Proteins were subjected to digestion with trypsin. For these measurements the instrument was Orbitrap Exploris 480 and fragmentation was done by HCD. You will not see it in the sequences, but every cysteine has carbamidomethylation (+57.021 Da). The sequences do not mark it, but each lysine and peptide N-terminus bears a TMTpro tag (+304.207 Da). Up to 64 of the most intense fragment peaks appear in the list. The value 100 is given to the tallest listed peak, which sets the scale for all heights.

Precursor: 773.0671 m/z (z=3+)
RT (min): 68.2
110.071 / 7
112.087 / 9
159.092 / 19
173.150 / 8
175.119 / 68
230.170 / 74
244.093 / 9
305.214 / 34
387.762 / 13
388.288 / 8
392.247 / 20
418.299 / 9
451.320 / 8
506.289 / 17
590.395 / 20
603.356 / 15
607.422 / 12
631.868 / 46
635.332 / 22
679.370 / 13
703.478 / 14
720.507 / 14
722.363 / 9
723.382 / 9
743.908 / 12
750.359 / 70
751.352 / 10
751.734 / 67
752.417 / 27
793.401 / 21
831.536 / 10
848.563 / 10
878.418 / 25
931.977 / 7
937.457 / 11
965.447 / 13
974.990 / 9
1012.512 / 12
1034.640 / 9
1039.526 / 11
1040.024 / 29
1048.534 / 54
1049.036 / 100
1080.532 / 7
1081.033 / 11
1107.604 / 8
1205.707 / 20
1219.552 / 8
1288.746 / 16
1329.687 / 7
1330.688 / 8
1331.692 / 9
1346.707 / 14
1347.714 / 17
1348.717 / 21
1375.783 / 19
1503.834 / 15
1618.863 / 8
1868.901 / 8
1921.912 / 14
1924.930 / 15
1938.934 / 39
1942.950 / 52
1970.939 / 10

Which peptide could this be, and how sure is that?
{"SNEDQSM(ox)GNWQIKR": 0.99}

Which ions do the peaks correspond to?
R-NH3 immonium = 112.087 | W immonium = 159.092 | y(1)+ = 175.119 | tag ion = 305.214 | b(1)+ = 392.247 | b(2)+ = 506.289 | y(2)-NH3+ = 590.395 | y(7)++ = 603.356 | y(2)+ = 607.422 | b(3)+ = 635.332 | y(3)-NH3+ = 703.478 | y(3)+ = 720.507 | a(4)+ = 722.363 | b(4)+ = 750.359 | parent-CH4SO+++ = 751.734 | y(4)-NH3+ = 831.536 | y(4)+ = 848.563 | b(5)+ = 878.418 | a(6)+ = 937.457 | b(6)+ = 965.447 | y(5)+ = 1034.640 | y(7)+ = 1205.707 | b(9)-CH4SO+ = 1219.552 | y(8)-CH4SO+ = 1288.746 | y(9)-CH4SO+ = 1375.783 | y(10)-CH4SO+ = 1503.834 | y(11)-CH4SO+ = 1618.863

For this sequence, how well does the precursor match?
Since the calculated m/z is 773.0665, the error works out to +0.7 ppm.